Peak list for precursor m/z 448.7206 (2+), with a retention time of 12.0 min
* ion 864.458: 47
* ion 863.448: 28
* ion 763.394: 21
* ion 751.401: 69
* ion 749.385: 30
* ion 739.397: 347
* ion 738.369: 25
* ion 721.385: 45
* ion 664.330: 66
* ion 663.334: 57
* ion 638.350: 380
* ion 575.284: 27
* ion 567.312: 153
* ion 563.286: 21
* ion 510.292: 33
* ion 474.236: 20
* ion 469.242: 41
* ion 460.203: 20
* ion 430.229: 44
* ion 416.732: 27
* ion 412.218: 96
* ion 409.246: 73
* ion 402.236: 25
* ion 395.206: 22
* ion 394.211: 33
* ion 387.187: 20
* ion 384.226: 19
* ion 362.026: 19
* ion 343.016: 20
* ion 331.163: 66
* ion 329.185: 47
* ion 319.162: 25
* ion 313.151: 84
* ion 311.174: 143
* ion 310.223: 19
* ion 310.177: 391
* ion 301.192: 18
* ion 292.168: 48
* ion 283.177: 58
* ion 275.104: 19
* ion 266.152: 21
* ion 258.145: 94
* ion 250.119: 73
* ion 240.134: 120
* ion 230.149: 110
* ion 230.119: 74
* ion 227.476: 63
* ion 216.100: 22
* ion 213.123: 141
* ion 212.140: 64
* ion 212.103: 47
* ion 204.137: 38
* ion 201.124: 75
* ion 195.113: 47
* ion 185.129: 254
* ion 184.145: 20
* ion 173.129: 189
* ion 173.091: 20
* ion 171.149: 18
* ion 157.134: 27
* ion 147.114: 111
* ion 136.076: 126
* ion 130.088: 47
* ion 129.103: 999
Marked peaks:
y1 +K: 147.114
y6: 738.369
b2 +[+57.0215]-TG: 216.100
b3 +I: 329.185
y1-H2O: 129.103
y1-NH3: 130.088
y2-H2O: 258.145
y3-H2O: 387.187
y5-H2O: 663.334
y5-NH3: 664.330
b3-H2O: 311.174
b4-H2O: 474.236
a3: 301.192
imm(Y): 136.076
Proposed sequence: [+57.0215]-TGIYEEK (confidence 35%)

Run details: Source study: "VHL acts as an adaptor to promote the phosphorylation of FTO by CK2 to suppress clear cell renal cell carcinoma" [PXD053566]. Species sampled: Homo sapiens. The proteins had been digested by trypsin. Acquisition: HCD on Q Exactive HF.